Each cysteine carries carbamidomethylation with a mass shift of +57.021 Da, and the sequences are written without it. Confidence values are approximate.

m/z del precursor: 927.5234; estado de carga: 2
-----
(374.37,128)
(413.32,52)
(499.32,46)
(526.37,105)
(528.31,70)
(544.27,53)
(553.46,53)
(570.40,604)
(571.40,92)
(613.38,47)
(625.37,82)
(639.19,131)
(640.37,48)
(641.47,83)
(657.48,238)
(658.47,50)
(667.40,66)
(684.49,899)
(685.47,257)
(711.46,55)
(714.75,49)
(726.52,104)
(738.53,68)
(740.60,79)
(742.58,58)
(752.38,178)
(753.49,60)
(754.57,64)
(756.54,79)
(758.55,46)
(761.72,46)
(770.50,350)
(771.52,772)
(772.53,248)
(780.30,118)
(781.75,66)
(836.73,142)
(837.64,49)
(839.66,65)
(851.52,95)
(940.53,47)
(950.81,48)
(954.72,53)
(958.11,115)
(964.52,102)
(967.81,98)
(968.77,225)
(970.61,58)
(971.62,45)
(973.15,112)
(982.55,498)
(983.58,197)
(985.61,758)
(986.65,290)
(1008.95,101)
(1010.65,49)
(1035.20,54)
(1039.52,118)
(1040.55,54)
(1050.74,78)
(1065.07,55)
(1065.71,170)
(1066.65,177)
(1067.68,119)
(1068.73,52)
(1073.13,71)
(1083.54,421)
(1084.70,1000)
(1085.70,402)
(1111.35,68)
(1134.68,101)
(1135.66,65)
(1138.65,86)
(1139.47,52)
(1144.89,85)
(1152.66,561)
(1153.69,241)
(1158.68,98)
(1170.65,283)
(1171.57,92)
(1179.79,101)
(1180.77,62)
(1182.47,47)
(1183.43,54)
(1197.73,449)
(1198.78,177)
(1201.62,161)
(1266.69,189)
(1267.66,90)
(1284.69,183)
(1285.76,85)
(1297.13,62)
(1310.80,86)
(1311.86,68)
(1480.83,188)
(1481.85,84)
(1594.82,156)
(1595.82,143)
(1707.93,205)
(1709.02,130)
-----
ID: EDADLLIVLTSNPVNLK, probability 0.90
Calculated monoisotopic mass: 1853.0146 Da | Precursor error: +9.5 ppm | Intensity explained: 73% | Backbone bonds with an ion: 11 of 16 | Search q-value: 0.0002 | Protein match: protein-secreting ATPase (Bd1596, Q6MMN0) | Location: 95-111 | Taxon: Bdellovibrio bacteriovorus | Neutral mass: 1853.032 Da | Order taken from the database: E1-L5, P13-V14
Ion assignments: y3 at 374.37 | b5-18 at 526.37 | b5 at 544.27 | y5-17 at 553.46 | y5 at 570.40 | y5 13C at 571.40 | b6 at 657.48 | b6 13C at 658.47 | y6-17 at 667.40 | y6 at 684.49 | y6 13C at 685.47 | a7 at 742.58 | b7-18 at 752.38 | b7 at 770.50 | y7 at 771.52 | y7 13C at 772.53 | b8-18 at 851.52 | b9-18 at 964.52 | b9 at 982.55 | b9 13C at 983.58 | y9 at 985.61 | y9 13C at 986.65 | b10-18 at 1065.71 | y10-18 at 1066.65 | b10 at 1083.54 | y10 at 1084.70 | y10 13C at 1085.70 | b11-18 at 1152.66 | b11-18 13C at 1153.69 | b11 at 1170.65 | b11 13C at 1171.57 | y11-18 at 1179.79 | y11 at 1197.73 | y11 13C at 1198.78 | b12-18 at 1266.69 | b12 at 1284.69 | b12 13C at 1285.76 | y12 at 1310.80 | y12 13C at 1311.86 | b14 at 1480.83 | b14 13C at 1481.85 | b15 at 1594.82 | b15 13C at 1595.82 | b16 at 1707.93 | b16 13C at 1709.02

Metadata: Protease: trypsin. The technique used to fragment the peptides was CID. Fragment masses are of low resolution, good to about 0.5 m/z.